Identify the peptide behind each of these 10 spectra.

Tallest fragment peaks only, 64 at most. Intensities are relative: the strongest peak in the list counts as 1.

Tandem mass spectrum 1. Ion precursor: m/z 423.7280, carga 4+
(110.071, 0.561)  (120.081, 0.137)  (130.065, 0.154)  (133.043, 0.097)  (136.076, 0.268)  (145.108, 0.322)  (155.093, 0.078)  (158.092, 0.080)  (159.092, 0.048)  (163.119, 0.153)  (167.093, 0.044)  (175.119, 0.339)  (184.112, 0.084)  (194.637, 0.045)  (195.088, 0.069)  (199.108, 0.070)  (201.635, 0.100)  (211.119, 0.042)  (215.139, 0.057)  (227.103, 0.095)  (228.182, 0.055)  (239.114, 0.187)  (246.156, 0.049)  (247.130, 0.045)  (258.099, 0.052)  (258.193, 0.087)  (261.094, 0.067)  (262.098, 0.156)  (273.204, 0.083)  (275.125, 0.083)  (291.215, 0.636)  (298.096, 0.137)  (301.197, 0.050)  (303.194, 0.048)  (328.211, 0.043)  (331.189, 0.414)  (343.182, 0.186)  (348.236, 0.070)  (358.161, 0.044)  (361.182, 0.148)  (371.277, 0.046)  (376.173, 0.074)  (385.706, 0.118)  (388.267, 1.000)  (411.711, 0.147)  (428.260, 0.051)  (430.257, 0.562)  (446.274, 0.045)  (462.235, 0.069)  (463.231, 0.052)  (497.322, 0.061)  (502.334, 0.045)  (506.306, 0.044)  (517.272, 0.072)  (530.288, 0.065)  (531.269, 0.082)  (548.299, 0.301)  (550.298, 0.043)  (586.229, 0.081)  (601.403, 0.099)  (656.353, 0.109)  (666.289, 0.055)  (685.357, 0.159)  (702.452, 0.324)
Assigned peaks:
m/z 110.071: immonium H
m/z 133.043: immonium C(cam)
m/z 145.108: cleaved tag
m/z 159.092: immonium W
m/z 194.637: y2++
m/z 199.108: PE-CO internal
m/z 211.119: TH-CO internal
m/z 215.139: IT internal
m/z 227.103: PE internal
m/z 239.114: TH internal
m/z 247.130: HH-CO internal
m/z 273.204: y1-H2O+
m/z 275.125: HH internal
m/z 291.215: y1+
m/z 298.096: HC[+57.0215] internal
m/z 303.194: a1+
m/z 331.189: b1+
m/z 343.182: y4++
m/z 358.161: THH-H2O internal
m/z 376.173: THH internal
m/z 388.267: y2+
m/z 411.711: y5++
m/z 430.257: b2+
m/z 462.235: y6++
m/z 530.288: y3-H2O+
m/z 531.269: y3-NH3+
m/z 548.299: y3+
m/z 656.353: b4+
m/z 685.357: y4+
Peptide call: [+144.1021]-WVPEITHHC[+57.0215]PK[+144.1021]
Estimated confidence: 0.99
Also possible: none found
Modifications: an iTRAQ 4-plex tag on the N-terminus, carbamidomethylation on C9 and an iTRAQ 4-plex tag on K11
Molecular formula: C72[13C]6H118N20[15N]2O18S
Share of listed intensity explained: 63%
Source protein: Cell division control protein 42 homolog (Cdc42, P60766)

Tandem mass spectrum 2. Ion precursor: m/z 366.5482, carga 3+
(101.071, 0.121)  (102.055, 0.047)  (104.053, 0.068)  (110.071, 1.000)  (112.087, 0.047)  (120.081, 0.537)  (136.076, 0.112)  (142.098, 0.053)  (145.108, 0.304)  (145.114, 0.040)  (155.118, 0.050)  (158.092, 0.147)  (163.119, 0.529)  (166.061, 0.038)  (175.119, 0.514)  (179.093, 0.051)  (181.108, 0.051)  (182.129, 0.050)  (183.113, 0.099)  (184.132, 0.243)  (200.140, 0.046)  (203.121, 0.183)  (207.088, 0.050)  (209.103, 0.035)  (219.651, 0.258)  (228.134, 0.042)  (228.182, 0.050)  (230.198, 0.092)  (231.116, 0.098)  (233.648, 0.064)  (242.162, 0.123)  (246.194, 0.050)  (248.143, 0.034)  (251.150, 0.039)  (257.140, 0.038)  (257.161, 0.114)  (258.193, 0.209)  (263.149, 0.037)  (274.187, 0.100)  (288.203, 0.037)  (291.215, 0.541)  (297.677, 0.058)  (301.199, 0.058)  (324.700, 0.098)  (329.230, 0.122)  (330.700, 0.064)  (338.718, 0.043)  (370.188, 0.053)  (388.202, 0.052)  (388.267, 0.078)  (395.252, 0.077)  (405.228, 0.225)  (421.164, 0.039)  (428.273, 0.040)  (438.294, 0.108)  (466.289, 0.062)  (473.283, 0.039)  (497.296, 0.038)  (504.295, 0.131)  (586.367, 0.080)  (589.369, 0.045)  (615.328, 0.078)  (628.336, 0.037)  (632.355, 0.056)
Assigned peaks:
m/z 101.071: immonium Q
m/z 104.053: immonium M
m/z 110.071: immonium H
m/z 112.087: immonium R-NH3
m/z 145.108: cleaved tag
m/z 158.092: y1-NH3+
m/z 175.119: y1+
m/z 181.108: AH-CO internal
m/z 200.140: QV-CO internal
m/z 203.121: VM-CO internal
m/z 209.103: AH internal
m/z 228.134: QV internal
m/z 230.198: a1+
m/z 231.116: VM internal
m/z 233.648: b3++
m/z 257.140: y6+++
m/z 257.161: y2-NH3+
m/z 258.193: b1+
m/z 274.187: y2+
m/z 297.677: b4++
m/z 329.230: b2+
m/z 388.202: y3-NH3+
m/z 405.228: y3+
m/z 438.294: a3+
m/z 466.289: b3+
m/z 504.295: y4+
m/z 615.328: y5-NH3+
m/z 632.355: y5+
Peptide call: [+144.1021]-LAHQVMVR
Estimated confidence: 0.90
Also possible: none found
Modifications: an iTRAQ 4-plex tag on the N-terminus
Molecular formula: C45[13C]3H84N15[15N]O11S
Share of listed intensity explained: 52%
Source protein: Transmembrane protein 53 (Tmem53, Q9D0Z3)

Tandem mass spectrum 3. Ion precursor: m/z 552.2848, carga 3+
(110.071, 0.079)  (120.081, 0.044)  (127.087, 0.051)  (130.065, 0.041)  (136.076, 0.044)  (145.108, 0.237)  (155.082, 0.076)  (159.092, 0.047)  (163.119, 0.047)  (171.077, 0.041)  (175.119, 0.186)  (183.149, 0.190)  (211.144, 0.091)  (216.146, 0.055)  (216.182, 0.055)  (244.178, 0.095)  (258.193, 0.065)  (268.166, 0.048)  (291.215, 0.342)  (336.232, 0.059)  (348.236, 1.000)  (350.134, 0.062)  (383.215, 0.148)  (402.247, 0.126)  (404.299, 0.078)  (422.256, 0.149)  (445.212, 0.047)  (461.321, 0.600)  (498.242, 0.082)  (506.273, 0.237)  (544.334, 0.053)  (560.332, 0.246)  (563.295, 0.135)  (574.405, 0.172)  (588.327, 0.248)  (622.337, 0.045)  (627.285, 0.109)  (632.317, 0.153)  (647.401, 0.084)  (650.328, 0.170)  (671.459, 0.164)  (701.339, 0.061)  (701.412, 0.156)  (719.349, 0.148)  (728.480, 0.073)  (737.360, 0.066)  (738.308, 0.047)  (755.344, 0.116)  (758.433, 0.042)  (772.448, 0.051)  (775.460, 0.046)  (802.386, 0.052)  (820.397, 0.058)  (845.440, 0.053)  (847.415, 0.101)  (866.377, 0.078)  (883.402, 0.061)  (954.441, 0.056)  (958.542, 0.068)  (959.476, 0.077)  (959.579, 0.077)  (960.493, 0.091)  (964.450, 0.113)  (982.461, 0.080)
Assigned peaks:
m/z 110.071: immonium H
m/z 145.108: cleaved tag
m/z 159.092: immonium W
m/z 175.119: y1+
m/z 258.193: b1+
m/z 383.215: y3+
m/z 402.247: b3+
m/z 498.242: y4+
m/z 560.332: a4+
m/z 588.327: b4+
m/z 627.285: y5+
m/z 701.412: b5+
m/z 755.344: y6+
m/z 772.448: b6+
m/z 866.377: y7-NH3+
m/z 883.402: y7+
m/z 954.441: y8+
Peptide call: [+144.1021]-LSGWLAQQEDAHR
Estimated confidence: 0.99
Also possible: none found
Modifications: an iTRAQ 4-plex tag on the N-terminus
Molecular formula: C69[13C]3H111N22[15N]O22
Share of listed intensity explained: 27%
Source protein: Patatin-like phospholipase domain-containing protein 6 (Pnpla6, Q3TRM4)

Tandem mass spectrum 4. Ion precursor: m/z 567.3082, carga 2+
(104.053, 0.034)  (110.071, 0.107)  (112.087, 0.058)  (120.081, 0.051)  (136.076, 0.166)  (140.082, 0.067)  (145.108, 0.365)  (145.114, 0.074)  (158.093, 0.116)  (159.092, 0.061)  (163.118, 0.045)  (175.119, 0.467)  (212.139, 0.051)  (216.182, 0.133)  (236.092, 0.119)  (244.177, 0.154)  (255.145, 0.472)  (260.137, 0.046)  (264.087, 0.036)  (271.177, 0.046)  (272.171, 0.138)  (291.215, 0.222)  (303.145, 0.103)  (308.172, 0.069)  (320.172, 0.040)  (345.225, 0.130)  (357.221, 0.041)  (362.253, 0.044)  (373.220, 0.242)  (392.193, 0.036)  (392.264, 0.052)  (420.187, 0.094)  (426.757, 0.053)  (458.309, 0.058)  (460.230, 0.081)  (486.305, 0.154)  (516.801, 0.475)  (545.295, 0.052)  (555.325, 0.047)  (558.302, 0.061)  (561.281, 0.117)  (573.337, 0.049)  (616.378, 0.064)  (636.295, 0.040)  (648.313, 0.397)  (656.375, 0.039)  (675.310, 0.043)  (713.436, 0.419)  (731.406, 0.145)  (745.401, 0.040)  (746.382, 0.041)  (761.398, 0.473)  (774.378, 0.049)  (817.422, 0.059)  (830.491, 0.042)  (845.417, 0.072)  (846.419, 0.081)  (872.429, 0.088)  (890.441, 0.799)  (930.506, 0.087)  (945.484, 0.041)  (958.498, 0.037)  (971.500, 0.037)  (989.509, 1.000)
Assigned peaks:
m/z 104.053: immonium M
m/z 112.087: immonium R-NH3
m/z 145.108: cleaved tag
m/z 158.093: y1-NH3+
m/z 175.119: y1+
m/z 216.182: a1+
m/z 244.177: b1+
m/z 255.145: y2-NH3+
m/z 272.171: y2+
m/z 345.225: a2+
m/z 373.220: b2+
m/z 458.309: a3+
m/z 460.230: y4+
m/z 486.305: b3+
m/z 555.325: b4-H2O+
m/z 558.302: prec-H2O++
m/z 561.281: y5+
m/z 573.337: b4+
m/z 648.313: y6+
m/z 656.375: b5-H2O+
m/z 731.406: b6+
m/z 761.398: y7+
m/z 872.429: y8-H2O+
m/z 890.441: y8+
Peptide call: [+144.1021]-VELSTGMPR
Estimated confidence: 0.99
Also possible: none found
Modifications: an iTRAQ 4-plex tag on the N-terminus
Molecular formula: C45[13C]3H84N13[15N]O15S
Share of listed intensity explained: 53%
Source protein: Serine/arginine-rich splicing factor 7 (Srsf7, Q8BL97)

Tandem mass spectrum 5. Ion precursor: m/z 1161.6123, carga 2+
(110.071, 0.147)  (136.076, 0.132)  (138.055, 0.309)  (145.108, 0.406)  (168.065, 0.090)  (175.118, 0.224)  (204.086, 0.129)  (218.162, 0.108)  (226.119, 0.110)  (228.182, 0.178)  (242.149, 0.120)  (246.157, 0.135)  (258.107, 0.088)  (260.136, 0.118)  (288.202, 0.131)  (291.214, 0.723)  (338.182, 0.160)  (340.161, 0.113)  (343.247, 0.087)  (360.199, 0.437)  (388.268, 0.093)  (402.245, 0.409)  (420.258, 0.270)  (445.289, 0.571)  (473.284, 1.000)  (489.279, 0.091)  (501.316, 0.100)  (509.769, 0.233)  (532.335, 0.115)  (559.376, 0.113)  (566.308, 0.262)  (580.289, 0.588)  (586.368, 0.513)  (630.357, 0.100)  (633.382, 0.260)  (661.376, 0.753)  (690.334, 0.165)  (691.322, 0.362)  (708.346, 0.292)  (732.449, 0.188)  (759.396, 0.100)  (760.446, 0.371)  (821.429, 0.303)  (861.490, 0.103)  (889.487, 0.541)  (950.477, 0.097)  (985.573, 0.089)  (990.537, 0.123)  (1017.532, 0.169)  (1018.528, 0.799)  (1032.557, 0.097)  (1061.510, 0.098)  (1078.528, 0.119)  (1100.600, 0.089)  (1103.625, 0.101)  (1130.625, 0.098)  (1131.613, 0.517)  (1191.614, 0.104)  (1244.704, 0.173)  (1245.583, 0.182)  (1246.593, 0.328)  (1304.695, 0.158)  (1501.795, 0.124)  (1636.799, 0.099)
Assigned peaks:
m/z 145.108: cleaved tag
m/z 242.149: LQ internal
m/z 258.107: QE internal
m/z 260.136: b1+
m/z 291.214: y1+
m/z 402.245: y2-H2O+
m/z 420.258: y2+
m/z 501.316: K[+144.1021]EV internal
m/z 532.335: b2+
m/z 566.308: b7++
m/z 580.289: y3+
m/z 630.357: K[+144.1021]EVE internal
m/z 633.382: a3+
m/z 661.376: b3+
m/z 690.334: y4-H2O+
m/z 691.322: y4-NH3+
m/z 708.346: y4+
m/z 732.449: a4+
m/z 760.446: b4+
m/z 821.429: y5+
m/z 861.490: a5+
m/z 889.487: b5+
m/z 950.477: y6+
m/z 990.537: a6+
m/z 1018.528: b6+
m/z 1061.510: y7-NH3+
m/z 1078.528: y7+
m/z 1103.625: a7+
m/z 1131.613: b7+
m/z 1191.614: y8+
m/z 1244.704: b8+
m/z 1304.695: y9+
m/z 1501.795: b10+
Peptide call: [+144.1021]-DK[+144.1021]EVEELLQEIQC[+57.0215]EK[+144.1021]
Estimated confidence: 0.99
Also possible: none found
Modifications: an iTRAQ 4-plex tag on the N-terminus, an iTRAQ 4-plex tag on K2, carbamidomethylation on C13 and an iTRAQ 4-plex tag on K15
Molecular formula: C91[13C]9H168N23[15N]3O34S
Share of listed intensity explained: 59%

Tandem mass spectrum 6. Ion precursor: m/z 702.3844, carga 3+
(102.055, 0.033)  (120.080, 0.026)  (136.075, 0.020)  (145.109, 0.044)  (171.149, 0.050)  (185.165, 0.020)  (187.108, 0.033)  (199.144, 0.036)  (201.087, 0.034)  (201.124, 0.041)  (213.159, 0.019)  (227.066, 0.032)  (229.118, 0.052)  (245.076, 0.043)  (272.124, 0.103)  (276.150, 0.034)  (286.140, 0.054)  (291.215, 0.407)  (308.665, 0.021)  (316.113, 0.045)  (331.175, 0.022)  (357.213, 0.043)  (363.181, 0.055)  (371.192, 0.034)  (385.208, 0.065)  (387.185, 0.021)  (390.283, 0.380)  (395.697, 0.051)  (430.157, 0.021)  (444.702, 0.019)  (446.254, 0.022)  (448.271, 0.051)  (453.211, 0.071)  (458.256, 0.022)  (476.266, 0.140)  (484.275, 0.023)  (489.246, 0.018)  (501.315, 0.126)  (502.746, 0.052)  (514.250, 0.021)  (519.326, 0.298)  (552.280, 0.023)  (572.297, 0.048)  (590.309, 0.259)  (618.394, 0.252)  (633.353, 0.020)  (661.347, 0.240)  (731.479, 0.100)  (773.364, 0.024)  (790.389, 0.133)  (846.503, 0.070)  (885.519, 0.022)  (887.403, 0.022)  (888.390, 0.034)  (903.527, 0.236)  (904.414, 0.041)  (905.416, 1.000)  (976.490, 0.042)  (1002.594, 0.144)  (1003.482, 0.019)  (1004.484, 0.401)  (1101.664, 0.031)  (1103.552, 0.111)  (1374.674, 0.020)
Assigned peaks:
m/z 102.055: immonium E
m/z 145.109: cleaved tag
m/z 171.149: VV-CO internal
m/z 185.165: LV-CO internal
m/z 199.144: VV internal
m/z 201.087: AE internal
m/z 201.124: SI internal
m/z 213.159: LV internal
m/z 227.066: ED-H2O internal
m/z 229.118: DL internal
m/z 245.076: ED internal
m/z 272.124: VGD internal
m/z 276.150: b1+
m/z 286.140: GDL internal
m/z 291.215: y1+
m/z 316.113: AED internal
m/z 363.181: b2+
m/z 371.192: VVGD internal
m/z 385.208: VGDL internal
m/z 390.283: y2+
m/z 430.157: NAED internal
m/z 448.271: a3+
m/z 458.256: b3-H2O+
m/z 476.266: b3+
m/z 501.315: y3-H2O+
m/z 519.326: y3+
m/z 572.297: b4-H2O+
m/z 590.309: b4+
m/z 618.394: y4+
m/z 633.353: a5+
m/z 661.347: b5+
m/z 731.479: y5+
m/z 773.364: b6-NH3+
m/z 790.389: b6+
m/z 846.503: y6+
m/z 885.519: y7-H2O+
m/z 887.403: b7-H2O+
m/z 888.390: b7-NH3+
m/z 903.527: y7+
m/z 905.416: b7+
m/z 976.490: a8+
m/z 1002.594: y8+
m/z 1004.484: b8+
m/z 1101.664: y9+
m/z 1103.552: b9+
m/z 1374.674: b12+
Peptide call: [+144.1021]-MSINAEDVVVGDLVEVK[+144.1021]
Estimated confidence: 0.99
Also possible: none found
Modifications: an iTRAQ 4-plex tag on the N-terminus and an iTRAQ 4-plex tag on K17
Molecular formula: C86[13C]6H157N21[15N]2O30S
Share of listed intensity explained: 91%
Source protein: Sodium/potassium-transporting ATPase subunit alpha-1 (Atp1a1, Q8VDN2)

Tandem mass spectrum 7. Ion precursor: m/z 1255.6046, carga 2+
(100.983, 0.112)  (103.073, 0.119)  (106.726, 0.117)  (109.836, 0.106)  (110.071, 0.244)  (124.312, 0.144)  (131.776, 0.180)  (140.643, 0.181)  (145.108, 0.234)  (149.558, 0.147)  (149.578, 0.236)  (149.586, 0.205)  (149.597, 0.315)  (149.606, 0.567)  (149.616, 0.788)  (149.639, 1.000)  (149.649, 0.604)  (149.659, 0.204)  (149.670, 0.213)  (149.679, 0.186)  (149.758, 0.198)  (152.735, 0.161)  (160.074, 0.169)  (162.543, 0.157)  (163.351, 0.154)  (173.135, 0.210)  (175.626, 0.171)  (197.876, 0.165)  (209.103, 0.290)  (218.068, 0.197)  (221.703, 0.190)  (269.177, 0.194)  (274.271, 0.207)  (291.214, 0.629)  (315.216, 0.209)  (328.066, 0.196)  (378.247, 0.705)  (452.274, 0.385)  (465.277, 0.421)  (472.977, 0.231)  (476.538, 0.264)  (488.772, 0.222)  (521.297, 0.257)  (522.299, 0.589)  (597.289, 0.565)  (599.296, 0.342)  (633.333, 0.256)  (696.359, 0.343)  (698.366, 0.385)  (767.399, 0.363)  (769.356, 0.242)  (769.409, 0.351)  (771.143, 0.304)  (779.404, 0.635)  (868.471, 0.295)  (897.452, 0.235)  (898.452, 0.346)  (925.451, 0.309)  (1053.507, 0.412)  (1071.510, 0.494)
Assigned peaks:
m/z 110.071: immonium H
m/z 145.108: cleaved tag
m/z 291.214: y1+
m/z 315.216: b2+
m/z 378.247: y2+
m/z 452.274: b3+
m/z 465.277: y3+
m/z 521.297: b4-H2O+
m/z 522.299: y4+
m/z 633.333: y5-NH3+
m/z 769.356: b6+
m/z 779.404: y6+
m/z 897.452: a8+
m/z 925.451: b8+
m/z 1053.507: b9+
m/z 1071.510: y8+
Peptide call: [+144.1021]-VAHSDDGVQWTVYEEQGSSK[+144.1021]
Estimated confidence: 0.99
Also possible: none found
Modifications: an iTRAQ 4-plex tag on the N-terminus and an iTRAQ 4-plex tag on K20
Molecular formula: C103[13C]6H164N28[15N]2O38
Share of listed intensity explained: 34%
Source protein: Lactadherin (Mfge8, P21956)

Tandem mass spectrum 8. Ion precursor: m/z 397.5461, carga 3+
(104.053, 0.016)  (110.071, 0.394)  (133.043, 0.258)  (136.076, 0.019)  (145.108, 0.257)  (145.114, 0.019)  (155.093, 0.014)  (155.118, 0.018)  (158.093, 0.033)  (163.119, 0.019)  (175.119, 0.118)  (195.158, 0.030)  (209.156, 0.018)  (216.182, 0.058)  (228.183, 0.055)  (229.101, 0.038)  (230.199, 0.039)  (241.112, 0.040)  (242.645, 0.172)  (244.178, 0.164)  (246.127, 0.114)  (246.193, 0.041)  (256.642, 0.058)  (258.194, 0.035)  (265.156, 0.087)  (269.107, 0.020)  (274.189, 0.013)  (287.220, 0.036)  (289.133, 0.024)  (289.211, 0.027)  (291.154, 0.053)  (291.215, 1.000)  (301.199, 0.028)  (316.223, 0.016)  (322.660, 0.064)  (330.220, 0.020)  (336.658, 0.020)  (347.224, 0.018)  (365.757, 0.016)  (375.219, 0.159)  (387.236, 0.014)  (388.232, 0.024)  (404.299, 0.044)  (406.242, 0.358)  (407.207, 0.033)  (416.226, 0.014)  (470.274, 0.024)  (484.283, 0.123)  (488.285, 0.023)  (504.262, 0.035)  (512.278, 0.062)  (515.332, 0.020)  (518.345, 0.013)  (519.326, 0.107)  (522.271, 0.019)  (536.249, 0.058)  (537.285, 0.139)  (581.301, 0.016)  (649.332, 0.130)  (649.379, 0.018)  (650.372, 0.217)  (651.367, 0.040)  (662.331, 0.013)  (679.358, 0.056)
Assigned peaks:
m/z 104.053: immonium M
m/z 110.071: immonium H
m/z 133.043: immonium C(cam)
m/z 145.108: cleaved tag
m/z 216.182: a1+
m/z 241.112: MH-CO internal
m/z 244.178: b1+
m/z 256.642: b3++
m/z 269.107: MH internal
m/z 274.189: y1-NH3+
m/z 291.215: y1+
m/z 336.658: b4++
m/z 347.224: a2+
m/z 375.219: b2+
m/z 388.232: y2-H2O+
m/z 406.242: y2+
m/z 484.283: a3+
m/z 512.278: b3+
m/z 519.326: y3+
m/z 662.331: y4-NH3+
m/z 679.358: y4+
Peptide call: [+144.1021]-VMHC[+57.0215]LDK[+144.1021]
Estimated confidence: 0.99
Also possible: none found
Modifications: an iTRAQ 4-plex tag on the N-terminus, carbamidomethylation on C4 and an iTRAQ 4-plex tag on K7
Molecular formula: C45[13C]6H87N13[15N]2O13S2
Share of listed intensity explained: 62%

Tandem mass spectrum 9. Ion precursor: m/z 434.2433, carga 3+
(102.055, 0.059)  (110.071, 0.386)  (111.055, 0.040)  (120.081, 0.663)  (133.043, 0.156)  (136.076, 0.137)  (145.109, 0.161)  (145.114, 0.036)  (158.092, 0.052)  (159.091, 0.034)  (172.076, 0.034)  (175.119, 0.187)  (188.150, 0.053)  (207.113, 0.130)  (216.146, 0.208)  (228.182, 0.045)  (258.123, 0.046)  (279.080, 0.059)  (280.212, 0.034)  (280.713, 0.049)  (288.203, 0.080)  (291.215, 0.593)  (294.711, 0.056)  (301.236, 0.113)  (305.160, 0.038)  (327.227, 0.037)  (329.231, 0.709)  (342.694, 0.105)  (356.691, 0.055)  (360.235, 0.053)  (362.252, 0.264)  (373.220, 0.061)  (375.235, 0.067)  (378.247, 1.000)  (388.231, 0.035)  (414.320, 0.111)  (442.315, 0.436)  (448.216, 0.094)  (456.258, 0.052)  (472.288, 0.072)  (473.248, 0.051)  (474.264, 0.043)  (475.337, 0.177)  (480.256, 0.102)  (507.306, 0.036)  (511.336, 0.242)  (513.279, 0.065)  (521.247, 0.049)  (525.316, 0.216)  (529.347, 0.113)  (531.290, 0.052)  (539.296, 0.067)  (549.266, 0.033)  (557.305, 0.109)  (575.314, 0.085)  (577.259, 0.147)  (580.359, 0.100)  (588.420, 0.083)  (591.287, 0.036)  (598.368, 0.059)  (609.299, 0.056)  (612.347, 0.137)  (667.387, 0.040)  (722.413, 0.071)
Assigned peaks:
m/z 120.081: immonium F
m/z 133.043: immonium C(cam)
m/z 145.109: cleaved tag
m/z 188.150: a1+
m/z 216.146: b1+
m/z 291.215: y1+
m/z 301.236: a2+
m/z 329.231: b2+
m/z 360.235: y2-H2O+
m/z 378.247: y2+
m/z 414.320: a3+
m/z 442.315: b3+
m/z 507.306: y3-H2O+
m/z 511.336: b4-H2O+
m/z 525.316: y3+
m/z 529.347: b4+
m/z 612.347: y4+
Peptide call: [+144.1021]-AIISC[+57.0215]SFSK[+144.1021]
Estimated confidence: 0.99
Also possible: none found
Modifications: an iTRAQ 4-plex tag on the N-terminus, carbamidomethylation on C5 and an iTRAQ 4-plex tag on K9
Molecular formula: C52[13C]6H97N13[15N]2O16S
Share of listed intensity explained: 57%

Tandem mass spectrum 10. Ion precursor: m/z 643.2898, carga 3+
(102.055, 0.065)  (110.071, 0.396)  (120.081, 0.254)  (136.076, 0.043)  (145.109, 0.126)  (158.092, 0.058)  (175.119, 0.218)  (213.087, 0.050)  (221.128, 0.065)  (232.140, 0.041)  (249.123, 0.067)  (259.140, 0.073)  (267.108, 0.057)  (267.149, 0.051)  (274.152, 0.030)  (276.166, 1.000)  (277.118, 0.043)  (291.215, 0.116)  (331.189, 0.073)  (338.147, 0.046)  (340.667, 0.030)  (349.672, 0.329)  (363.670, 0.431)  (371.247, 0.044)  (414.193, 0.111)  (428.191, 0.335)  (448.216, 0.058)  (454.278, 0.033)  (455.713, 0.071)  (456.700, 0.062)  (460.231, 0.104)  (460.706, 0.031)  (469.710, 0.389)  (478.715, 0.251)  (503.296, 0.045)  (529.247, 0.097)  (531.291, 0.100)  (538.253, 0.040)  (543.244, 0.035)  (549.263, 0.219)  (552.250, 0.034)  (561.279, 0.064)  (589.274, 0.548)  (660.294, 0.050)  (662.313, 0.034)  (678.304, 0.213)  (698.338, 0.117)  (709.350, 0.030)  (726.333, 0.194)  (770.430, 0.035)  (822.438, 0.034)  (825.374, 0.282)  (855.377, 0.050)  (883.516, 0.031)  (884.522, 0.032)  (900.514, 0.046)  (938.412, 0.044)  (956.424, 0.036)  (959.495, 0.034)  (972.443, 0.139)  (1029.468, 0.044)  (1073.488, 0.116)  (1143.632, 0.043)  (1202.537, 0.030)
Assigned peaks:
m/z 102.055: immonium E
m/z 110.071: immonium H
m/z 120.081: immonium F
m/z 145.109: cleaved tag
m/z 158.092: y1-NH3+
m/z 175.119: y1+
m/z 221.128: TF-CO internal
m/z 249.123: TF internal
m/z 259.140: y2-NH3+
m/z 267.108: EH internal
m/z 276.166: y2+
m/z 277.118: FE internal
m/z 331.189: b1+
m/z 363.670: b4++
m/z 428.191: b5++
m/z 448.216: y4+
m/z 460.231: b2+
m/z 469.710: b6-H2O++
m/z 478.715: b6++
m/z 543.244: b7-H2O++
m/z 549.263: y5+
m/z 552.250: b7++
m/z 561.279: a3+
m/z 589.274: b3+
m/z 660.294: y6-H2O+
m/z 678.304: y6+
m/z 698.338: a4+
m/z 726.333: b4+
m/z 825.374: y7+
m/z 855.377: b5+
m/z 938.412: b6-H2O+
m/z 956.424: b6+
m/z 972.443: y8+
m/z 1073.488: y9+
m/z 1202.537: y10+
Peptide call: [+144.1021]-WEEHETFFETGDTR
Estimated confidence: 0.99
Also possible: none found
Modifications: an iTRAQ 4-plex tag on the N-terminus
Molecular formula: C83[13C]3H118N21[15N]O29
Share of listed intensity explained: 78%
Source protein: Protein FAM221B (Fam221b, Q8C627)

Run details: The sample was sourced from Mus musculus. Recorded for this sample: material: sperm; itraq mix: Cmtm4 knockout and wild type. Digestion was done with trypsin. The peptides were measured on Q Exactive.